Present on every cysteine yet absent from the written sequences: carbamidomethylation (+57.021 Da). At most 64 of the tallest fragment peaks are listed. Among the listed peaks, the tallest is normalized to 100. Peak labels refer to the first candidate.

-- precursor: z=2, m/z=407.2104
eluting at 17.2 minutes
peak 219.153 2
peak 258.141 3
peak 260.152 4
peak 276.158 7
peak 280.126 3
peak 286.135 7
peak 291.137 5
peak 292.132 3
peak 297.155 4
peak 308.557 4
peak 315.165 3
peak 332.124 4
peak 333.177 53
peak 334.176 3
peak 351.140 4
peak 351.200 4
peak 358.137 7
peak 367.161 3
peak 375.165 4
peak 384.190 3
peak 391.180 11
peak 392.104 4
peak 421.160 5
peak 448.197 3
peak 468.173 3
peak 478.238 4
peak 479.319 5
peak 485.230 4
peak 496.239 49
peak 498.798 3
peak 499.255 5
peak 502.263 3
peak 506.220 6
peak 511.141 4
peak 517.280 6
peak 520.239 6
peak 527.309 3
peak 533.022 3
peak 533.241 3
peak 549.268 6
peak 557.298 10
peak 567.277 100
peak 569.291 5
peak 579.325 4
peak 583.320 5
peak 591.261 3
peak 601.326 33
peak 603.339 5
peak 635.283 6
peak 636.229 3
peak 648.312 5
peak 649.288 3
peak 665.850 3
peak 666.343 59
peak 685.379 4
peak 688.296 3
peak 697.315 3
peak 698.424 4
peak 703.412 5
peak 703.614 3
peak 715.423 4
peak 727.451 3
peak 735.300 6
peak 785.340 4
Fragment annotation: 276.158 -> y2 +EK; 333.177 -> y3 +G; 496.239 -> y4 +Y; 567.277 -> y5 +A; 666.343 -> y6 +V; 258.141 -> y2-H2O; 315.165 -> y3-H2O; 549.268 -> y5-H2O; 334.176 -> int(VAY)
Top candidate: FVAYGEK
How sure: 99%
Formula: C39H56N8O11
Mass error: -0.7 ppm
Neutral mass: 812.406 Da

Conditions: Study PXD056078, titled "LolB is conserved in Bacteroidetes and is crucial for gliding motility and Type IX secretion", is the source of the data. Organism: Flavobacterium johnsoniae. Proteins were cut into peptides with trypsin. Data were collected on timsTOF Pro.